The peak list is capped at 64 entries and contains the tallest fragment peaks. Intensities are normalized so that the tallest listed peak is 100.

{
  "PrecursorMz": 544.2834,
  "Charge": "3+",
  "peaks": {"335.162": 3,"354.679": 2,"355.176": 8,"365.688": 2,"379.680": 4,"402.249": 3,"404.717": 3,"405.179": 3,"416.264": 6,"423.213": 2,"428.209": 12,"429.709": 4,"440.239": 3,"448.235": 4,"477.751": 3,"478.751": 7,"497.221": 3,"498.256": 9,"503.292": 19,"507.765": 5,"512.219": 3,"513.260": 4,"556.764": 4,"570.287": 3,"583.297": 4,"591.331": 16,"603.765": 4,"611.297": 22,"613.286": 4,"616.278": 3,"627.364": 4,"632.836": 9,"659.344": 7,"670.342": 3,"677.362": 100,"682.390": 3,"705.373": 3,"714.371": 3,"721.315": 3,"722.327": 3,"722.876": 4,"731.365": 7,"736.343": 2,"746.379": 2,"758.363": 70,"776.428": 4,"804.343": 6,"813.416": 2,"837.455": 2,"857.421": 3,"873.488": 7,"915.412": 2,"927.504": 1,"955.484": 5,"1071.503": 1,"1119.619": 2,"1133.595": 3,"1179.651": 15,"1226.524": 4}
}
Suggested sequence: STWHVFPVSSSIQR [almost certain, 99%]
Chemical formula: C74H111N21O21 | Monoisotopic mass: 1629.8263 Da | Share of listed intensity explained: 59% | Cleavages seen: 7 of 13 | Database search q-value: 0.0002 | Neutral mass: 1629.828 Da
Fragment assignments: 677.36 y6, 758.36 b6, 611.30 b5, 503.29 y4, 428.21 b7++, 659.34 y6-H2O, 873.49 y8, 416.26 y3, 379.68 b6++, 583.30 a5, 776.43 y7, 477.75 b8++, 512.22 b4, 570.29 int. WHVF, 423.21 int. WHV, 1119.62 y10

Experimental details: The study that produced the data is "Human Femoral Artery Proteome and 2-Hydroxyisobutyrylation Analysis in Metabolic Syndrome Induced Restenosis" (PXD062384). Source organism: Homo sapiens. The study examines how metabolic syndrome relates to restenosis after stenting in peripheral arterial disease, profiling the proteome and lysine 2-hydroxyisobutyrylation (Khib) in human femoral artery tissue. Whole-proteome and Khib-modified peptide analyses were performed on restenotic vessels from patients with and without metabolic syndrome. Tissue ground in liquid nitrogen, lysed in Triton X-100 buffer with protease inhibitors, acetone precipitated, trypsin digested, reduced and alkylated, desalted on Strata X SPE; Khib peptide enrichment for the modification analysis; timsTOF Pro LC-MS/MS. Proteins were cut into peptides with trypsin. Data were collected on timsTOF Pro. Charge deconvolution was applied to those fragments whose charge was readable.